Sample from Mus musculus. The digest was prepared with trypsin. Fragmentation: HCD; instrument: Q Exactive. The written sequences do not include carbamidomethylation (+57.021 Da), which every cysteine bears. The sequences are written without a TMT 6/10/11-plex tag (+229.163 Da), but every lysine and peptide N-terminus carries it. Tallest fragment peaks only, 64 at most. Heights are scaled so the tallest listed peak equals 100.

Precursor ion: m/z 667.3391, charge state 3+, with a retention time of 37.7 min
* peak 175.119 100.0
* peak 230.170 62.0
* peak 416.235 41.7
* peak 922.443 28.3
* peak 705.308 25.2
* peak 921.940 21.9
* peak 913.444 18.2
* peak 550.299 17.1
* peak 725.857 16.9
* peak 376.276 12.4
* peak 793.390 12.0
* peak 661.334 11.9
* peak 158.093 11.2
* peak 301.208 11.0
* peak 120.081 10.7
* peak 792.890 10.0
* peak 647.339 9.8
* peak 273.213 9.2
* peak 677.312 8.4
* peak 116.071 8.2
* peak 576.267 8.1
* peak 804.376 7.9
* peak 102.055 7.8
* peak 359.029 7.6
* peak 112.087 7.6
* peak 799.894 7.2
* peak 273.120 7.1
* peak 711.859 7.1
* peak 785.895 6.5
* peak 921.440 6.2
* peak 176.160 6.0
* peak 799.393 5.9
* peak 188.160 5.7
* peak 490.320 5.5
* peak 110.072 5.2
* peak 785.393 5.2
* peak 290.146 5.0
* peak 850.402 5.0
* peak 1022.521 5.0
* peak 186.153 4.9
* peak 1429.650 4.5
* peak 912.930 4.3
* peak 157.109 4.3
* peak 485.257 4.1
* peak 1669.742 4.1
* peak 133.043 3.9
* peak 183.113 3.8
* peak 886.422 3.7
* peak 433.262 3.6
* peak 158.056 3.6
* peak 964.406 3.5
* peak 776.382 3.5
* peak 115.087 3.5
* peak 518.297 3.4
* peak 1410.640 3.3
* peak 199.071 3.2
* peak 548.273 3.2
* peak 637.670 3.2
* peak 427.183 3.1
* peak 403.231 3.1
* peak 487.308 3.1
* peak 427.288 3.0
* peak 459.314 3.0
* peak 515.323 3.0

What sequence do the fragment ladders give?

With m/z 667.3391 and charge 3+, the precursor has a neutral mass of 1998.995 Da.

For the y series, read from the C-terminus and start from water plus a proton (19.018):
y1 175.119: +156.101 = R
y2 290.146: +115.027 = D
y3 403.231: +113.085 = L/I
y4 550.299: +147.068 = F
The last y ion falls 1449.70 short of MH+, which corresponds to a gap, not read here

Here is the b series, read from the N-terminus and starting from a proton (1.007):
b1 301.208: +300.201 = A with the terminal +229.16
b2 416.235: +115.027 = D
b3 576.267: +160.032 = C(+57.02)
b4 705.308: +129.041 = E
b5 804.376: +99.068 = V
b6 964.406: +160.030 = C(+57.02)

The complement of y 550.299 lies 486.31 from b 964.406: possibly E + K(+229.16) (order not shown)

That gives ADCEVC{486.31}FLDR; these steps do not settle the rest. Read L as L or I.

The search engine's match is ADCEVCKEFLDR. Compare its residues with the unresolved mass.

K[TMT6plex]E accounts for the 486.31 gap (calc. 486.300).
Its calculated mass is 1998.991 Da, and the precursor gives 1998.995.

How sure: 0.99
Fragment assignments: 102.055 immonium E, 112.087 immonium R-NH3, 120.081 immonium F, 133.043 immonium C(cam), 157.109 y1-H2O+, 158.093 y1-NH3+, 175.119 y1+, 230.170 whole tag, 273.120 y2-NH3+, 273.213 a1+, 290.146 y2+, 301.208 b1+, 403.231 y3+, 416.235 b2+, 459.314 int(KE-CO), 487.308 int(KE), 518.297 int(CK), 548.273 a3+, 550.299 y4+, 576.267 b3+, 647.339 int(CKE), 661.334 b7++, 677.312 a4+, 705.308 b4+, 725.857 b8++, 776.382 a5+, 792.890 y10++, 793.390 y10++ isotope, 799.393 b9++, 799.894 b9++ isotope, 804.376 b5+, 850.402 y11++, 913.444 b11++, 964.406 b6+